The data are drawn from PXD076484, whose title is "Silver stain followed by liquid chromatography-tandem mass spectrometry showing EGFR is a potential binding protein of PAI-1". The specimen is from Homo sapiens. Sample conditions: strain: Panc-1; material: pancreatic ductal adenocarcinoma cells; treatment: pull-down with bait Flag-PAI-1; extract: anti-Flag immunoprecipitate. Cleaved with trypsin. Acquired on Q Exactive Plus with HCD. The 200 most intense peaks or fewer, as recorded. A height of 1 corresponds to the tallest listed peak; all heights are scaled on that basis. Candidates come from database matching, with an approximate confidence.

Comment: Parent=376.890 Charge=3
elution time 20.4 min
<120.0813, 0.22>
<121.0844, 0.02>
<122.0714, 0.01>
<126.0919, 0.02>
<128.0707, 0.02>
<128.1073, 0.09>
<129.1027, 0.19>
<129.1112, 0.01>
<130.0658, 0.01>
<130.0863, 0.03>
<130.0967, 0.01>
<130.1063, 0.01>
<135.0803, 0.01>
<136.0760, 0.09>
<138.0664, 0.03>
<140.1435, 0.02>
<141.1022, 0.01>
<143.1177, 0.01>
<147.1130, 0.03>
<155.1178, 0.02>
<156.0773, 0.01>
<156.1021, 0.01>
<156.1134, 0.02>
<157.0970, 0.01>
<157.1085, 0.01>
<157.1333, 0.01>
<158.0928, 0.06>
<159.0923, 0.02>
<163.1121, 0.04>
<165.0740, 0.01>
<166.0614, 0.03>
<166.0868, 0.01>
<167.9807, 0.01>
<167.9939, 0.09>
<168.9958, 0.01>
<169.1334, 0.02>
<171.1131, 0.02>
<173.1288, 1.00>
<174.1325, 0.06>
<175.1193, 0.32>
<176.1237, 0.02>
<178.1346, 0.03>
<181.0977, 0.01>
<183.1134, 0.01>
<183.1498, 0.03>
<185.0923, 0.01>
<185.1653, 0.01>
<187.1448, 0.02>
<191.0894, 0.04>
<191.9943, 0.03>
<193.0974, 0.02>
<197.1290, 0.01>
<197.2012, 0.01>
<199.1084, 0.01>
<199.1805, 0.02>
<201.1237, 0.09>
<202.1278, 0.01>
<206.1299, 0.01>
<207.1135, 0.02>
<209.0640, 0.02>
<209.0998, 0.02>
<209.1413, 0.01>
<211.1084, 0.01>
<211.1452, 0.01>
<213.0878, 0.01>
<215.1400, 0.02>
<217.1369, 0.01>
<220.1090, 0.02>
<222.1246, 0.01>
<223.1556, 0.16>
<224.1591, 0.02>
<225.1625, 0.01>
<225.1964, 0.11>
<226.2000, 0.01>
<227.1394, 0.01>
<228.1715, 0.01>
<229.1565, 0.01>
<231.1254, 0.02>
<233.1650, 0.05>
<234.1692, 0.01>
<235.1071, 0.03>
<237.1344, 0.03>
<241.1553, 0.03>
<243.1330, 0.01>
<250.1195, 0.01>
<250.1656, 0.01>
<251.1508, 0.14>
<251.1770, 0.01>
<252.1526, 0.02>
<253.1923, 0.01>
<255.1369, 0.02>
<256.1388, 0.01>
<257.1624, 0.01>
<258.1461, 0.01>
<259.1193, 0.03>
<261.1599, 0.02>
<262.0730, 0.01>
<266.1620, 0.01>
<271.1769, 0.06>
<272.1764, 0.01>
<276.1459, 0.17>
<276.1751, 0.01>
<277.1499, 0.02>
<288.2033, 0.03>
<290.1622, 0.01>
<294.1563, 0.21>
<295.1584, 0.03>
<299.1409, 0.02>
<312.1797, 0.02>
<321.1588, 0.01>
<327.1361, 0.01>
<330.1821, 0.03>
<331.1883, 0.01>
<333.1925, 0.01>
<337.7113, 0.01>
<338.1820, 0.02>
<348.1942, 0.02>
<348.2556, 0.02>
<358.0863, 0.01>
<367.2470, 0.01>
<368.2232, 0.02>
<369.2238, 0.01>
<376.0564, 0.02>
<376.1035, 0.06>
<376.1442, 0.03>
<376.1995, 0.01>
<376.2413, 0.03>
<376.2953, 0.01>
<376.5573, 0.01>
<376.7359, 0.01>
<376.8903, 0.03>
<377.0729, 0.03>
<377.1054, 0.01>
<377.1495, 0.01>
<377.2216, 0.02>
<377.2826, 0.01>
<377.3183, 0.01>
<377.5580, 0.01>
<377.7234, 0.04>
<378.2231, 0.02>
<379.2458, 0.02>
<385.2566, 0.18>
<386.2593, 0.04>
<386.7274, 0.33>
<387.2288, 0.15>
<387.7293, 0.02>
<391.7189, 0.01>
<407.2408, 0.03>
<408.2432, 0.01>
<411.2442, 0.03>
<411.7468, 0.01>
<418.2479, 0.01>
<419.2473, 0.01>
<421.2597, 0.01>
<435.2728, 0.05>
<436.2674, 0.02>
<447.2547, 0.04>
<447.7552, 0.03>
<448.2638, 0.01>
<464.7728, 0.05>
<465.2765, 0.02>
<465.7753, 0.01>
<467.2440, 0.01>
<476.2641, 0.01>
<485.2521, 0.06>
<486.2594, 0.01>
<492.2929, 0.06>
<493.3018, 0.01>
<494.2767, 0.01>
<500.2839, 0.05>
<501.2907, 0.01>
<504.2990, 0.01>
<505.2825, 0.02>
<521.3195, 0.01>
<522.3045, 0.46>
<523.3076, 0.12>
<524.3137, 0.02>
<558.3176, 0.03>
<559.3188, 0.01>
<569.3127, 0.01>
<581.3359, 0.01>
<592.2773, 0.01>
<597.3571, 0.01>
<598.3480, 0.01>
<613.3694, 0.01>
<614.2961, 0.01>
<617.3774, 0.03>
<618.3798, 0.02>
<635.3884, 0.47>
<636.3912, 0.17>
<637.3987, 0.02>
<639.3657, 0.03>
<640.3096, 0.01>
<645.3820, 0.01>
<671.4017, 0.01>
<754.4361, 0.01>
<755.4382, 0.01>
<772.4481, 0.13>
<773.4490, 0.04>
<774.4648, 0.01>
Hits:
1. SLGVHLSFIR	99%
Molecular formula: C52H85N15O13 | Theoretical neutral mass: 1127.6451 Da
Annotated peaks: y1 175.12, y2 288.20, y3 435.27, y4 522.30, y5 635.39, y6 772.45, y6++ 386.73, y8++ 464.77, y9++ 521.32, b2 201.12, b3 258.15, b5 494.28, y1-H2O 157.11, y1-NH3 158.09, y2-NH3 271.18, y3-NH3 418.25, y4-H2O 504.30, y4-NH3 505.28, y5-H2O 617.38, y6-H2O 754.44, b2-H2O 183.11, b5-H2O 476.26, a2 173.13, parent+++ 376.89, internal GV-CO 129.10, internal LG-CO 143.12, internal GV 157.10, internal LG 171.11, internal SF-CO 207.11, internal VH-CO 209.14, internal HL-CO 223.16, internal FI-CO 233.17, internal SF 235.11, internal VH 237.13, internal HL 251.15, internal FI 261.16, internal GVH 294.16, internal LSF-H2O 330.18, internal HLS 338.18, internal LSF 348.19, internal LGVH 407.24, internal HLSF 485.25, Imm-F 120.08, Imm-F iso1 121.08, a2 iso1 174.13, y1 iso1 176.12, b2 iso1 202.13, internal HL-CO iso1 224.16, internal FI-CO iso1 234.17, internal HL iso1 252.15, internal GVH iso1 295.16, internal LSF-H2O iso1 331.19, y6++ iso1 387.23, y6++ iso2 387.73, internal LGVH iso1 408.24, y8++ iso1 465.28, y8++ iso2 465.78, internal HLSF iso1 486.26, y4 iso1 523.31, y4 iso2 524.31, y5-H2O iso1 618.38, y5 iso1 636.39, y5 iso2 637.40, y6 iso1 773.45